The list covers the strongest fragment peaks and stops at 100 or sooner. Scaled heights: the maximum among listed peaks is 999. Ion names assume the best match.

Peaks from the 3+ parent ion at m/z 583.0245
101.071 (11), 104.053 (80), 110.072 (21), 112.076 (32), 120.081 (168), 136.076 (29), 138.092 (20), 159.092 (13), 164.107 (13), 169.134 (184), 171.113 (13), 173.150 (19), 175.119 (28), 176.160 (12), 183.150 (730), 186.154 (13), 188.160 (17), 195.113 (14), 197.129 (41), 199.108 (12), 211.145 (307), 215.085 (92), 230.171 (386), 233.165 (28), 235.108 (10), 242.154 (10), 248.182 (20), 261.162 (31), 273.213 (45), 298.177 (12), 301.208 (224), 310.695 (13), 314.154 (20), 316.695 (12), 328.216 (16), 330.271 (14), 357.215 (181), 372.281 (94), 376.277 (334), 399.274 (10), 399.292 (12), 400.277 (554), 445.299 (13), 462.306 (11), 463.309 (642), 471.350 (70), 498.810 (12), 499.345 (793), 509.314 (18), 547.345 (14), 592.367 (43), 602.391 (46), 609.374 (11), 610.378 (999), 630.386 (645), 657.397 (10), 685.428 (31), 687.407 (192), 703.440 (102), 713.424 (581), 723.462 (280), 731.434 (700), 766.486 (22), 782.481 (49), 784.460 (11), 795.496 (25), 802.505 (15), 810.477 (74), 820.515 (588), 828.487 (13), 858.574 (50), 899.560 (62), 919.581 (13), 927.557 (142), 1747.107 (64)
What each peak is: 610.378 y3, 499.345 b3, 183.150 int. PL-CO, 731.434 b5, 630.386 b4, 463.309 y2, 820.515 y5, 713.424 b5-H2O, 400.277 b2, 230.171 whole tag, 376.277 y1, 211.145 int. PL, 723.462 y4, 301.208 b1, 169.134 int. PV-CO, 120.081 immonium F, 927.557 b7, 703.440 a5, 372.281 a2, 104.053 immonium M, 810.477 b6-H2O, 471.350 a3, 899.560 a7, 602.391 a4, 273.213 a1, 592.367 y3-H2O, 197.129 int. PV, 261.162 int. LF, 233.165 int. LF-CO, 802.505 y5-H2O, 171.113 int. TP-CO, 919.581 y6, 828.487 b6, 445.299 y2-H2O, 199.108 int. TP, 298.177 int. TPV, 235.108 int. FS
Match: [TMT6plex]-AVVMTPVPLFSK[TMT6plex]
Reliability: 99%
Lower-ranked matches: none
Chemical formula: C77[13C]8H141N15[15N]2O19S
Mass error: -0.2 ppm
Matched intensity: 89%
Backbone bonds with an ion: 11 of 11
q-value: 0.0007
Source protein: Cyclin-G-associated kinase (GAK, O14976)
Observed mass: 1746.052 Da

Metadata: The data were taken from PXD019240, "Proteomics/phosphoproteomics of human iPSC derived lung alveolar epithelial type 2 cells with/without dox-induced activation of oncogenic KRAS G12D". Source species: Homo sapiens. Sample details: strain: iPSC line with NKX2-1 GFP and SFTPC tdTomato reporters; material: iPSC-derived alveolar epithelial type 2 cells; genotype: doxycycline-inducible KRAS G12D in AAVS1; extract: whole proteome; tmt mix: doxycycline vs vehicle. Protein cleavage by trypsin. Acquisition was done on Q Exactive HF-X. Peaks come from MaxQuant's processed lists, in which most multiply charged fragments are given as 1+.